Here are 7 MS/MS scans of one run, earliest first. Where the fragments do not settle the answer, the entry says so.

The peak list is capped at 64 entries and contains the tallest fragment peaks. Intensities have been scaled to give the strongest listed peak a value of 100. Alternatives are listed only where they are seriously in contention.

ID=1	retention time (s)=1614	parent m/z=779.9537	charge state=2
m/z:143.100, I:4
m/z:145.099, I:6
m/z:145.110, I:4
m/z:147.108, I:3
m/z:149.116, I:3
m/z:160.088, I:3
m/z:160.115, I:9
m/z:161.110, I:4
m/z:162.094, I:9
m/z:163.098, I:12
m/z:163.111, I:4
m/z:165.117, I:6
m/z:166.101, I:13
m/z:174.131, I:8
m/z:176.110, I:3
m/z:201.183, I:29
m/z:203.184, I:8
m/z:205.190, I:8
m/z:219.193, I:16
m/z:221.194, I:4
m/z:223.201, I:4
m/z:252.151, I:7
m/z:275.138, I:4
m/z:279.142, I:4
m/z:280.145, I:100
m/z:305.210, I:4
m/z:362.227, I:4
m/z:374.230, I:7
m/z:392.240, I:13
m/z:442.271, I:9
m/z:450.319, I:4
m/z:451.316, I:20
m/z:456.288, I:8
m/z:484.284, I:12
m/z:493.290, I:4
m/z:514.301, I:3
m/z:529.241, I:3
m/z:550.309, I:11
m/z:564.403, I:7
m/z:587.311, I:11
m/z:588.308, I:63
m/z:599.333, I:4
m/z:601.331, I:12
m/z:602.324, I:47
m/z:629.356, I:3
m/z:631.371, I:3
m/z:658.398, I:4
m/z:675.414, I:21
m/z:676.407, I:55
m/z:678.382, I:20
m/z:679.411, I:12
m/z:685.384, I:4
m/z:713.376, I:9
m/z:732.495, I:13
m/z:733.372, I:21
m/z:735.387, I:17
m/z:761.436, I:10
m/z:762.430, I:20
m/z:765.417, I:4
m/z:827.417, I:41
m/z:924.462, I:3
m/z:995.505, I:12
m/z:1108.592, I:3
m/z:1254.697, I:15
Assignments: 451.316 (y1), 564.403 (y2), 732.495 (y4), 392.240 (b1), 493.290 (b2), 550.309 (b3), 713.376 (b4), 827.417 (b5), 924.462 (b6), 995.505 (b7), 1108.592 (b8), 685.384 (a4), 305.210 (whole tag)
Best hit: [+304.2054]-STGYNPALK[+304.2054], 0.99
Share of listed intensity explained: 18% | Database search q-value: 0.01

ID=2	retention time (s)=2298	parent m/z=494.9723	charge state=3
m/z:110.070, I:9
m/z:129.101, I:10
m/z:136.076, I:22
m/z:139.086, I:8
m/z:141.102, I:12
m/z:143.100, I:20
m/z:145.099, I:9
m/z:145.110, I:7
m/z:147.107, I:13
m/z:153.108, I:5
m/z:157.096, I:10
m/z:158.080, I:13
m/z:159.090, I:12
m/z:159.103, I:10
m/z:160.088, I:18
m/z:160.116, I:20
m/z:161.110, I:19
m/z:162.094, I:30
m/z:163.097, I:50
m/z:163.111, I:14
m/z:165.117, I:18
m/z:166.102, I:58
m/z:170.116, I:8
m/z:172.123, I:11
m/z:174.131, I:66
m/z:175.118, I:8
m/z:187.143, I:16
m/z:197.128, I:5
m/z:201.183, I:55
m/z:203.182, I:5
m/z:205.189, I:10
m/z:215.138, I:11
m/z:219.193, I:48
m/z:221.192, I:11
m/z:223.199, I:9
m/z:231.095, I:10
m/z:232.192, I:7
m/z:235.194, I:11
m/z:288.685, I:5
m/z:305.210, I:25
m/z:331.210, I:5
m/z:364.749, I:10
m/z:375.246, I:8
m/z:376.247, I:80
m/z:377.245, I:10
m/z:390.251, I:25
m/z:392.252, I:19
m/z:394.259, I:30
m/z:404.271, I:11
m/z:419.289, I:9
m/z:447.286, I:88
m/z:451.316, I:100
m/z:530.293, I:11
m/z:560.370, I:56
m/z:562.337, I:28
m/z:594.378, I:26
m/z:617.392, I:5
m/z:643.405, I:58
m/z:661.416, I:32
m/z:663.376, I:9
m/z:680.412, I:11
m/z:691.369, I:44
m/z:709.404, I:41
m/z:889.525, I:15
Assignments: 451.316 (y1), 594.378 (y2), 709.404 (y3), 376.247 (b1), 447.286 (b2), 560.370 (b3), 661.416 (b4), 889.525 (b6), 288.685 (y2-H2O++), 643.405 (b4-H2O), 419.289 (a2), 305.210 (whole tag)
Best hit: [+304.2054]-AALTIDE[+14.0157]K[+304.2054], 0.90
Share of listed intensity explained: 37% | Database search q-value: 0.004

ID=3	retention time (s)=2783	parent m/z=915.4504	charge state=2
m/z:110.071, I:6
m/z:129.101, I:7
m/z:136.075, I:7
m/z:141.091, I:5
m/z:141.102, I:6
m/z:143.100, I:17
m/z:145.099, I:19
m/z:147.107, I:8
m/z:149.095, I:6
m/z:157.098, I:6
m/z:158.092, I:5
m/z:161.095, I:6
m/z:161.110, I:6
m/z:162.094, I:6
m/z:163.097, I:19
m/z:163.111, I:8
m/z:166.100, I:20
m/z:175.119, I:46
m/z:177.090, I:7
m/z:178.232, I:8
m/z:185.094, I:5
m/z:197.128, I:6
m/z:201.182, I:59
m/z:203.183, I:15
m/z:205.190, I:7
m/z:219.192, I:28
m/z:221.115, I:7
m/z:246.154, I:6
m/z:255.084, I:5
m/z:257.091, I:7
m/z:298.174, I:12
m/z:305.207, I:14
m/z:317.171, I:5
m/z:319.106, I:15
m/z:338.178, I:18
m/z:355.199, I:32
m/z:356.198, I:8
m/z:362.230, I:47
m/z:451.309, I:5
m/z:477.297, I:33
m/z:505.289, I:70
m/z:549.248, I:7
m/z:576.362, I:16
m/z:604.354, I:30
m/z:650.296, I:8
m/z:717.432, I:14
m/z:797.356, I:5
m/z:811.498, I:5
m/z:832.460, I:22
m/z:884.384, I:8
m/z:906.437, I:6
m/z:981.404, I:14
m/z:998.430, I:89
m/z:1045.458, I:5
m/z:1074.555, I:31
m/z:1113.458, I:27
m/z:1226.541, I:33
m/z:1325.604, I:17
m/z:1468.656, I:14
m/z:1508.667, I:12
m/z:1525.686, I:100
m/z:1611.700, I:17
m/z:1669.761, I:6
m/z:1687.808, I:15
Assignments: 175.119 (y1), 549.248 (y5), 650.296 (y6), 797.356 (y7), 884.384 (y8), 998.430 (y9), 1113.458 (y10), 1226.541 (y11), 1325.604 (y12), 1468.656 (y13), 362.230 (b1), 505.289 (b2), 604.354 (b3), 717.432 (b4), 832.460 (b5), 158.092 (y1-NH3), 319.106 (y2-NH3), 981.404 (y9-NH3), 477.297 (a2), 576.362 (a3), 906.437 (parent-H2O++)
Best hit: [+304.2054]-GE[+14.0157]VLDNSFTGGVC[+58.0055]R, 0.40 / other, 0.60

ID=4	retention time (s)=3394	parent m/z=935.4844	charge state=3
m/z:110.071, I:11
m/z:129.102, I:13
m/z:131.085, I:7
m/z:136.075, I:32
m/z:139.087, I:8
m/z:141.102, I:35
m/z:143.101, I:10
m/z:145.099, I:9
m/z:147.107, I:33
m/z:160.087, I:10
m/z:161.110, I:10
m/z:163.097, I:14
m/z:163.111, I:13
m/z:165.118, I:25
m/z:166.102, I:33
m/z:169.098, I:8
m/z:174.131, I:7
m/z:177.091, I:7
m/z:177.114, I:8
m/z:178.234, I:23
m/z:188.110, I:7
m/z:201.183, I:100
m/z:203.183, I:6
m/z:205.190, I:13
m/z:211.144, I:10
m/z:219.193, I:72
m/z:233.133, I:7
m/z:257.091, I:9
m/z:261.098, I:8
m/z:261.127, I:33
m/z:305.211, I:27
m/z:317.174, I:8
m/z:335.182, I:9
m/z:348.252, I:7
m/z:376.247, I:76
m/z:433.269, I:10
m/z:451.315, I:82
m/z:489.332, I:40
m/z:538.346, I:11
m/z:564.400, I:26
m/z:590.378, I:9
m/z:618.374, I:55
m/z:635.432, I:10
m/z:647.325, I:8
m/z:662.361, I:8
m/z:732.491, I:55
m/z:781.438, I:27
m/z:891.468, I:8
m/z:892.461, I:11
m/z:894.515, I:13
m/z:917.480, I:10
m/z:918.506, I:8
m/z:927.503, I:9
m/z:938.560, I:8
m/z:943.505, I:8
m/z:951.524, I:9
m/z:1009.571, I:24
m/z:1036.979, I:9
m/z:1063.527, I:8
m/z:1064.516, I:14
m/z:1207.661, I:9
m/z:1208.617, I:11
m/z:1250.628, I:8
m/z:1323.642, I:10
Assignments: 451.315 (y1), 564.400 (y2), 635.432 (y3), 732.491 (y4), 376.247 (b1), 489.332 (b2), 618.374 (b3), 892.461 (b5), 348.252 (a1), 590.378 (a3), 136.075 (imm. Y), 305.211 (whole tag)
Best hit: [+304.2054]-ALEC[+58.0055]LAC[+58.0055]ITGGGNTAYNPALK[+304.2054], 0.90

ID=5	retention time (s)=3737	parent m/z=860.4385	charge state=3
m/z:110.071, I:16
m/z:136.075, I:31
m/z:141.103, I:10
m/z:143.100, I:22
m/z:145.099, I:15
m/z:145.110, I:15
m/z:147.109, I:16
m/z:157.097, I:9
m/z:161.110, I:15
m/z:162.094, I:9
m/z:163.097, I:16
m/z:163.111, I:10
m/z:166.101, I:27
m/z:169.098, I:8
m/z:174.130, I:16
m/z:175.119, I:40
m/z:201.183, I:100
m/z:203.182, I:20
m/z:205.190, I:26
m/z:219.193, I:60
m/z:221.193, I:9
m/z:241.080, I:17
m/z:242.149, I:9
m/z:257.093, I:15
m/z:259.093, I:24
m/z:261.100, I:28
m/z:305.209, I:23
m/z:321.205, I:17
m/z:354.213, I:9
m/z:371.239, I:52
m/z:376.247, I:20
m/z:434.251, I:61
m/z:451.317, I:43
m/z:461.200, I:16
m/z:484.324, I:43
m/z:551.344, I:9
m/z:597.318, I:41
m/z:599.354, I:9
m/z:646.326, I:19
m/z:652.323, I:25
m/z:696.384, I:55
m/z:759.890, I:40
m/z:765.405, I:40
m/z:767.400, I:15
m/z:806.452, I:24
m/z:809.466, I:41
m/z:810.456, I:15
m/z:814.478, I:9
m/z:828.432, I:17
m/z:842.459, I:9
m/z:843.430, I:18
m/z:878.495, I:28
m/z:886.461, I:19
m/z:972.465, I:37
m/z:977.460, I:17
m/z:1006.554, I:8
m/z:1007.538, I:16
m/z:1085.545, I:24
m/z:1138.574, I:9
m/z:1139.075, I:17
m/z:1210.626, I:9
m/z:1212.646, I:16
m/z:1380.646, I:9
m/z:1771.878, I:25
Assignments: 175.119 (y1), 371.239 (y3), 484.324 (y4), 599.354 (y5), 843.430 (y7), 972.465 (y8), 1085.545 (y9), 376.247 (b1), 652.323 (b3), 765.405 (b4), 878.495 (b5), 1006.554 (b6), 354.213 (y3-NH3)
Best hit: [+304.2054]-AM[+15.9949]ELLQEEDLIEEDDIPVR via the M+2 peak, 0.90 / [+304.2054]-AM[+15.9949]ELLQ[+0.9840]EEDLIEEDDIPVR via the M+1 peak, 0.10
Share of listed intensity explained: 24% | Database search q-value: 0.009

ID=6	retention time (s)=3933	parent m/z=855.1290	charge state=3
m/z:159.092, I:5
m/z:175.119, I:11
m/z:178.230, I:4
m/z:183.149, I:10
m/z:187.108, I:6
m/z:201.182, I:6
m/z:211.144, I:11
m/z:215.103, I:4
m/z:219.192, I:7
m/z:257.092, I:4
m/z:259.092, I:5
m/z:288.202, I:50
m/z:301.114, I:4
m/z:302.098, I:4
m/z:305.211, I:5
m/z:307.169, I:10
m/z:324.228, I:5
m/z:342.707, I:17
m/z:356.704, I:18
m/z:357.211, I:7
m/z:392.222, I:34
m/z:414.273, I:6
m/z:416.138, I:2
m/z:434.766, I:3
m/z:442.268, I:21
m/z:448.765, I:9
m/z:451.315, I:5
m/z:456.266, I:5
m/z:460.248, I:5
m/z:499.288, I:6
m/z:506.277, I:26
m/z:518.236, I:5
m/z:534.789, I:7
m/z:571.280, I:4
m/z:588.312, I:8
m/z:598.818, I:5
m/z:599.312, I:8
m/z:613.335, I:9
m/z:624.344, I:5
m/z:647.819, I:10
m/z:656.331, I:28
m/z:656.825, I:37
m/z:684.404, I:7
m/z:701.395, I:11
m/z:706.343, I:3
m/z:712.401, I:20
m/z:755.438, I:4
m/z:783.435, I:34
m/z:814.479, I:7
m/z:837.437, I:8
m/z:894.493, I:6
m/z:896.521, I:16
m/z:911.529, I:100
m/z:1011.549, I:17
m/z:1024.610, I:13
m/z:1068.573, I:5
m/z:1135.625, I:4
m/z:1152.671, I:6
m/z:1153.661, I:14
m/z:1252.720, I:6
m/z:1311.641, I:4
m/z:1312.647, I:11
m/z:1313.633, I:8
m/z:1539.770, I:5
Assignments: 175.119 (y1), 288.202 (y2), 460.248 (y4), 588.312 (y5), 701.395 (y6), 814.479 (y7), 911.529 (y8), 456.266 (y8++), 1024.610 (y9), 1153.661 (y10), 1252.720 (y11), 442.268 (b1), 499.288 (b2), 613.335 (b4), 307.169 (b4++), 712.401 (b5), 356.704 (b5++), 783.435 (b6), 392.222 (b6++), 896.521 (b7), 448.765 (b7++), 1011.549 (b8), 506.277 (b8++), 1068.573 (b9), 534.789 (b9++), 598.818 (b10++), 1311.641 (b11), 656.331 (b11++), 1539.770 (b13), 571.280 (y5-NH3), 894.493 (y8-NH3), 1135.625 (y10-H2O), 647.819 (b11-NH3++), 414.273 (a1), 684.404 (a5), 755.438 (a6), 183.149 (internal IP-CO), 187.108 (internal DV-CO), 211.144 (internal IP), 215.103 (internal DV), 301.114 (internal DGQ), 324.228 (internal IPL), 416.138 (internal DGQD), 305.211 (whole tag)
Best hit: [+304.2054]-HGGGVALDGQDVQ[+0.9840]IPLLQGDLR, 0.95
Share of listed intensity explained: 79%

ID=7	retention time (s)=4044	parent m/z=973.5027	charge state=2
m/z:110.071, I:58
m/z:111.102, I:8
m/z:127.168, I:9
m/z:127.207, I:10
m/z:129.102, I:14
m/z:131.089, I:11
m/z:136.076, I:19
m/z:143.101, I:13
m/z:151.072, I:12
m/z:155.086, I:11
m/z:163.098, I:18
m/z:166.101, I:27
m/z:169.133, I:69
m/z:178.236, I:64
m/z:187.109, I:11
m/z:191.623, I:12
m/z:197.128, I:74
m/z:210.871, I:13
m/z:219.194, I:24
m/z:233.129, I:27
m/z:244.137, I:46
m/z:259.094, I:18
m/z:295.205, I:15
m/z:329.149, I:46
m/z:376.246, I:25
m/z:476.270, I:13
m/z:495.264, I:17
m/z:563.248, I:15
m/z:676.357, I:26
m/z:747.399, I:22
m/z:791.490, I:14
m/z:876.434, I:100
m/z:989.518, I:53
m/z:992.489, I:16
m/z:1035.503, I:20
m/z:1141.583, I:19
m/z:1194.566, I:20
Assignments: 329.149 (y2), 476.270 (b2), 676.357 (b4), 747.399 (b5), 876.434 (b6), 989.518 (b7), 136.076 (imm. Y)
Best hit: [+304.2054]-GNAEAELM[+15.9949]SVVPVFY, 0.55 / other, 0.45

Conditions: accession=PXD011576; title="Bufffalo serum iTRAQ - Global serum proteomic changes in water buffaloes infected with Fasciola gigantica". Source species: Bos taurus. Serum depleted of abundant proteins (ProteoMiner), trypsin digested, iTRAQ 8-plex labelled, pooled, high-pH reversed-phase fractionated; nanoLC C18 on Orbitrap Fusion Lumos, positive DDA. Protein cleavage by trypsin. Fragmentation used: HCD.